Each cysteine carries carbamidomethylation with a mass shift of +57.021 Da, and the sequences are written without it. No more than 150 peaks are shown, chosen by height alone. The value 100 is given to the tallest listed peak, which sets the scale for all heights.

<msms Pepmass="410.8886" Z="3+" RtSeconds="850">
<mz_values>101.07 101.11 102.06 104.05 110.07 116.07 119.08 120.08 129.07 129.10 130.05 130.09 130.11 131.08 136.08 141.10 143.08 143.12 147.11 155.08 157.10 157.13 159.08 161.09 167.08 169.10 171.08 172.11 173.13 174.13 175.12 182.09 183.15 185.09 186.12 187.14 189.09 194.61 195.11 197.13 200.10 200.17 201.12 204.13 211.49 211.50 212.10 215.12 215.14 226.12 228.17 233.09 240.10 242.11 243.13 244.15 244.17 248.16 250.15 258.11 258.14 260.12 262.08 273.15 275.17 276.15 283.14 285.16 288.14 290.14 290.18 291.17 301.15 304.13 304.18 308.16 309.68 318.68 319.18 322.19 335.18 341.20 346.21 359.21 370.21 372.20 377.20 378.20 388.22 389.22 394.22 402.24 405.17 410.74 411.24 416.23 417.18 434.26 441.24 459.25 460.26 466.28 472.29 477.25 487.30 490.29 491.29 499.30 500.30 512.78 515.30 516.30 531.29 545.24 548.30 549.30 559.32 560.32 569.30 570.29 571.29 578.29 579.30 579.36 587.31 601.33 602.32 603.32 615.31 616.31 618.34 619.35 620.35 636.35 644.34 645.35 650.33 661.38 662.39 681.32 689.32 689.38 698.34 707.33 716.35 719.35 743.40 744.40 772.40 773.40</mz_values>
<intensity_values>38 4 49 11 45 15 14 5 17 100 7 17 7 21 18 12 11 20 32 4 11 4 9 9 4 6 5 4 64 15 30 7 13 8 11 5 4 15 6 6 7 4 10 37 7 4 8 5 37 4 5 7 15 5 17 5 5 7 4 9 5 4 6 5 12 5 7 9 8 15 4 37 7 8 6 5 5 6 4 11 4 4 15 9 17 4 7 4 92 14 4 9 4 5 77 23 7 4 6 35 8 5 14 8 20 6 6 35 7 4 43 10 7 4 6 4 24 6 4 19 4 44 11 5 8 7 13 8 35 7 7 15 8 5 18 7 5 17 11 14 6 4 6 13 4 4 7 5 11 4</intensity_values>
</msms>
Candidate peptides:
1) KVMGVEQAPSGK (prob. 99%)
Modifications: none
Formula: C52H91N15O17S
Theoretical neutral mass: 1229.6438 Da
Share of listed intensity explained: 40%
Bonds covered: 10 of 11
Fragment matches: imm. Q at 101.07, a1+ at 101.11, imm. E at 102.06, imm. M at 104.05, y1-H2O+ at 129.10, y1-NH3+ at 130.09, y1-H2O+ iso1 at 130.11, y1+ at 147.11, y2-H2O+ at 186.12, y4++ at 194.61, y4++ iso1 at 195.11, a2+ at 200.17, y2+ at 204.13, b2+ at 228.17, internal PSG at 242.11, y3-H2O+ at 273.15, y6-H2O++ at 285.16, internal VMG at 288.14, y3+ at 291.17, b3-H2O+ at 341.20, b3+ at 359.21, y4-H2O+ at 370.21, y4+ at 388.22, y4+ iso1 at 389.22, b4+ at 416.23, internal MGVE at 417.18, y5-H2O+ at 441.24, y5+ at 459.25, y5+ iso1 at 460.26, a5+ at 487.30, b5+ at 515.30, b5+ iso1 at 516.30, y6-H2O+ at 569.30, y6-NH3+ at 570.29, y6-NH3+ iso1 at 571.29, y6+ at 587.31, b6+ at 644.34, b6+ iso1 at 645.35, y7-H2O+ at 698.34, y7+ at 716.35, a7+ at 744.40, b7+ at 772.40, b7+ iso1 at 773.40

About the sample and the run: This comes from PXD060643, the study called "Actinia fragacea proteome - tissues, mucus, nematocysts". The sample under study is from Actinia fragacea. Proteome survey of the sea anemone Actinia fragacea, comparing the venomous nematocyst extract with four tissues (acrorhagi, tentacles, mesenteric filaments, column) and mucus secretion. Nematocysts were isolated from pooled tentacles of specimen batches, and tissues and mucus were dissected from three specimens, to catalogue toxins, antimicrobial peptides and other bioactive proteins. Experimental condition: material: nematocysts; extract: SDT buffer protein extract, trypsin digest. Digestion was done with trypsin. Which instrument? Q Exactive HF.